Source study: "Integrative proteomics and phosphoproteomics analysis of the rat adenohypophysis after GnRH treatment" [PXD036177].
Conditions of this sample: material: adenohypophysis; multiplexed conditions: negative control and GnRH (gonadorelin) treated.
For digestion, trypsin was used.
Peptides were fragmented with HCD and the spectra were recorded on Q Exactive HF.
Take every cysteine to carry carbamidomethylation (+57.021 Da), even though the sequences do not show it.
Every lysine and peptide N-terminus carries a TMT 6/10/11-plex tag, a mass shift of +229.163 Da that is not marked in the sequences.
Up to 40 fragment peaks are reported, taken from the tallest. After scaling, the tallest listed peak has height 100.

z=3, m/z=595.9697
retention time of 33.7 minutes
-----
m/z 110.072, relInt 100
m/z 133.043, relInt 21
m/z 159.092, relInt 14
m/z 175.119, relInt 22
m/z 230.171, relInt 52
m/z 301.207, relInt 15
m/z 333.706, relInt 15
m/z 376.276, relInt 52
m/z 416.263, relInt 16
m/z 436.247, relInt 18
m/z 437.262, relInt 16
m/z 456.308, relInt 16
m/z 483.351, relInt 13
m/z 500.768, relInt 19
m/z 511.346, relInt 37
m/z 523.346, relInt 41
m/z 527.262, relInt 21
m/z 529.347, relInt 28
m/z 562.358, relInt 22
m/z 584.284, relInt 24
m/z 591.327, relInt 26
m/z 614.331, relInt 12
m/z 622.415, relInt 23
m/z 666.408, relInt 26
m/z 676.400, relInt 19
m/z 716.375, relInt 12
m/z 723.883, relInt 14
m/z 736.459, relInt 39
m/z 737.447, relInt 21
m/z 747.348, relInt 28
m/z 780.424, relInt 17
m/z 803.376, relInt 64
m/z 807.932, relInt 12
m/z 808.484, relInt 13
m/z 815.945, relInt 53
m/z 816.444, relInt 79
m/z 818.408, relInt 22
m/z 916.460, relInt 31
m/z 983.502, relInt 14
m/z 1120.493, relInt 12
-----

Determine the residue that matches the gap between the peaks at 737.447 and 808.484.
Taking the difference yields 71.037, in agreement with alanine (A), residue mass 71.037.

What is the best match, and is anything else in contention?
WSEDACAAHLIQR (0.99)

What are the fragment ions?
110.072 immonium H; 133.043 immonium C(cam); 159.092 immonium W; 175.119 y1; 230.171 cleaved tag; 333.706 y5^2; 416.263 y3; 529.347 y4; 666.408 y5; 737.447 y6; 747.348 b4; 808.484 y7; 1120.493 b8

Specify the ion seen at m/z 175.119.
Ion: y1. m/z: 175.119. Corresponds to the last residue (R), charge 1+.